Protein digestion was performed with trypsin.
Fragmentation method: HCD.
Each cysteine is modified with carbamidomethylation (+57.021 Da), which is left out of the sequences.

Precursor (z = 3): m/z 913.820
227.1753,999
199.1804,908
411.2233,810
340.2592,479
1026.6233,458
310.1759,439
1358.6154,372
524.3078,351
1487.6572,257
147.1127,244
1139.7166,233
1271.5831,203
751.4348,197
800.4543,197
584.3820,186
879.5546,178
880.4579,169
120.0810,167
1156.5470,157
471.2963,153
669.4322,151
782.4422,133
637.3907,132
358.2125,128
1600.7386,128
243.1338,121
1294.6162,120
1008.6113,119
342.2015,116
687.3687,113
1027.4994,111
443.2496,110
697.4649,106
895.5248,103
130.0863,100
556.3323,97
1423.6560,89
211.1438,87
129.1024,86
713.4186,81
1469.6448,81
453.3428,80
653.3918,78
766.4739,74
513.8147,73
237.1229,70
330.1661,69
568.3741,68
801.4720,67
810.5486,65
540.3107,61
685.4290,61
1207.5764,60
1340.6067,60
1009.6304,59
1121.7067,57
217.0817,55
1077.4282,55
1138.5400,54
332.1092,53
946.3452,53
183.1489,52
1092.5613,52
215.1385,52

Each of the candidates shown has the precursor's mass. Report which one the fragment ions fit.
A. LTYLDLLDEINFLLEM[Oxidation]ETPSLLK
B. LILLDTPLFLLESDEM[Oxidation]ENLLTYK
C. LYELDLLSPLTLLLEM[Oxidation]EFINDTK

Answer: B
Matching b and y ions: 2 for A, 19 for B and 1 for C.

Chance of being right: 99%
Peak annotations: 227.18: b2; 199.18: a2; 411.22: y3; 340.26: b3; 1026.62: b9; 310.18: y2; 1358.62: y11; 524.31: y4; 1487.66: y12; 147.11: y1; 1139.72: b10; 1271.58: y10; 751.43: y6; 584.38: int PLFLL; 879.55: b8; 120.08: imm(F); 1156.55: y9; 471.30: int PLFL; 637.39: y5; 358.21: int PLF; 1600.74: y13; 243.13: int LE; 1294.62: y11-64; 1008.61: b9-18; 342.20: int LLD; 443.25: int LLDT; 130.09: y1-17; 1423.66: y12-64; 211.14: int PL; 129.10: y1-18; 713.42: int PLFLLE; 1469.64: y12-18; 453.34: b4; 766.47: b7; 330.17: int LDT; 568.37: b5; 1207.58: y10-64; 1340.61: y11-18; 1121.71: b10-18; 217.08: int DT; 1138.54: y9-18; 332.11: int ESD; 183.15: int PL-28; 1092.56: y9-64; 215.14: int LT